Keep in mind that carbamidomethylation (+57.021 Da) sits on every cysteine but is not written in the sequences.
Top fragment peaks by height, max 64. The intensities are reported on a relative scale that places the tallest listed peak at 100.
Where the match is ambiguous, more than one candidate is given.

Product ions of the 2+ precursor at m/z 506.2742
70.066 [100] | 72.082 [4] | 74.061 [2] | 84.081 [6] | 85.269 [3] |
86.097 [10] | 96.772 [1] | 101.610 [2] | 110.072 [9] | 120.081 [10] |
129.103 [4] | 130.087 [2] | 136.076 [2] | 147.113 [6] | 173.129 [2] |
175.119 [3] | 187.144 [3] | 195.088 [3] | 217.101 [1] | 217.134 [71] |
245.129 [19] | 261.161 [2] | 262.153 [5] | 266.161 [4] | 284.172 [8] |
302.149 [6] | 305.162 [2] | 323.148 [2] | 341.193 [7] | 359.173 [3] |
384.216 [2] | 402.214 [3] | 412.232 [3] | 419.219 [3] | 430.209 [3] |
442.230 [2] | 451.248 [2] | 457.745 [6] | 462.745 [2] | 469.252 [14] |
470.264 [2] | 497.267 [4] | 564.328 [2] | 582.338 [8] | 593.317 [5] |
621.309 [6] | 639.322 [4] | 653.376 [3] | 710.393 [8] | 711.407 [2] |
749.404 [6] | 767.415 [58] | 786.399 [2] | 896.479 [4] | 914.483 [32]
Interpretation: PFGGALGAGHK [near certain, 99%]
Theoretical neutral mass: 1010.5298 Da
Intensity explained: 85%
Cleavages seen: 10 of 10
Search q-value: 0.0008
Measured neutral mass: 1010.534 Da
Ion assignments: 70.066 imm(P); 84.081 imm(K-17); 86.097 imm(L/I); 110.072 imm(H); 120.081 imm(F); 129.103 y1-18; 130.087 y1-17; 147.113 y1; 195.088 int GH; 217.134 a2; 245.129 b2; 266.161 y2-18; 284.172 y2; 302.149 b3; 323.148 int GAGH; 341.193 y3; 359.173 b4; 402.214 a5; 412.232 y4; 430.209 b5; 457.745 y10^2; 469.252 y5; 497.267 precursor-18^2; 582.338 y6; 653.376 y7; 710.393 y8; 767.415 y9; 914.483 y10

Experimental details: Cleavage enzyme: trypsin. Instrument: Q Exactive; fragmentation: HCD.